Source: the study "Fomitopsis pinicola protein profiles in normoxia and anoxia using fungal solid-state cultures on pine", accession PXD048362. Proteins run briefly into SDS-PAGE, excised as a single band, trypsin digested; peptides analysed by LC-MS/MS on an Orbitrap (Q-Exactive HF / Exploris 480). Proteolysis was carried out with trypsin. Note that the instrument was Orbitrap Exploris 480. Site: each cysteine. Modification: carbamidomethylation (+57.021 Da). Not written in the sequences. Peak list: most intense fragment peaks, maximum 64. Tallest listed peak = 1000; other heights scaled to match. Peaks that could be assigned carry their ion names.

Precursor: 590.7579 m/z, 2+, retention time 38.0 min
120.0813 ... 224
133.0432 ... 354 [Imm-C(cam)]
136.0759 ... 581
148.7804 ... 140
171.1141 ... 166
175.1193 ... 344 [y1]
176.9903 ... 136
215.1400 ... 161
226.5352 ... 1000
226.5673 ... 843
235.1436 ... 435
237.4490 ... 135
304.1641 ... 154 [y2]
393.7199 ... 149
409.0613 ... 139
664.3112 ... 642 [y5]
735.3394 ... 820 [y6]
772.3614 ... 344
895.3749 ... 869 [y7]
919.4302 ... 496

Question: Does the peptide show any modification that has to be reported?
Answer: Negative.

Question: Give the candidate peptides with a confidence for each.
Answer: DGLCASCLER [0.99]

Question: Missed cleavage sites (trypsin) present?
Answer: Missed sites: 0.